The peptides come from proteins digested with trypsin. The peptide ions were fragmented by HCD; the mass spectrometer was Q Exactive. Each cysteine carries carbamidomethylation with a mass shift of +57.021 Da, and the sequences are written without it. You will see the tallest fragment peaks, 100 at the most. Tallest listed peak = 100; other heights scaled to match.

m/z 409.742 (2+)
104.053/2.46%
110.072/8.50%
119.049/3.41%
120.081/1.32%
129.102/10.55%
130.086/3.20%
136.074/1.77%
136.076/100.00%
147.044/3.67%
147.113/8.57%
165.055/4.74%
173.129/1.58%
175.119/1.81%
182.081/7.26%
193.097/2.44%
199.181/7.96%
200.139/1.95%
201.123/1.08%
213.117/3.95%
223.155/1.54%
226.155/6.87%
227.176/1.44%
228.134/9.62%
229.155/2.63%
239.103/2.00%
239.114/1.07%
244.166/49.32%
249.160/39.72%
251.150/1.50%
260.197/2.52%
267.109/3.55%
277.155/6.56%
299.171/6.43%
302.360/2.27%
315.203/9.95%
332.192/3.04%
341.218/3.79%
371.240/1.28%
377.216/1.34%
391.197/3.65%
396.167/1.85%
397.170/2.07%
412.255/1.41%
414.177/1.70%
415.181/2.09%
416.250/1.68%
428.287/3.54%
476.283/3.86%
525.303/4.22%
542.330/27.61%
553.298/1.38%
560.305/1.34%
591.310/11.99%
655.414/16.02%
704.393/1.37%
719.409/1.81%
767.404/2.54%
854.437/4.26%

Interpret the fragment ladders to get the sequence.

Precursor neutral mass is 817.469 Da (m/z 409.742, charge state 2+).

y series | from C-terminus | start H2O + H+ (19.018):
y1 147.113: +128.095 = K
y2 244.166: +97.053 = P
y3 315.203: +71.037 = A
y4 428.287: +113.084 = L/I
y5 542.330: +114.043 = N
y6 655.414: +113.084 = L/I
From the end of the y ladder to the whole peptide (MH+): 163.06 = Y

b fragments, read from the N-terminus, starting with one proton (1.007):
b2 277.155: +276.148 = possibly L/I + Y
b3 391.197: +114.042 = N

Record: peptide YLNLAPK, matched; mass 817.470 Da, calculated. The mass differences alone cannot distinguish L from I.

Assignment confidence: very strong
Ions assigned: 129.102 y1-H2O, 130.086 y1-NH3, 136.076 Imm-Y, 147.113 y1, 200.139 internal-LN-CO, 226.155 y2-H2O, 228.134 internal-LN, 244.166 y2, 249.160 a2, 277.155 b2, 299.171 internal-NLA, 315.203 y3, 341.218 internal-LNL, 391.197 b3, 412.255 internal-LNLA, 428.287 y4, 525.303 y5-NH3, 542.330 y5, 655.414 y6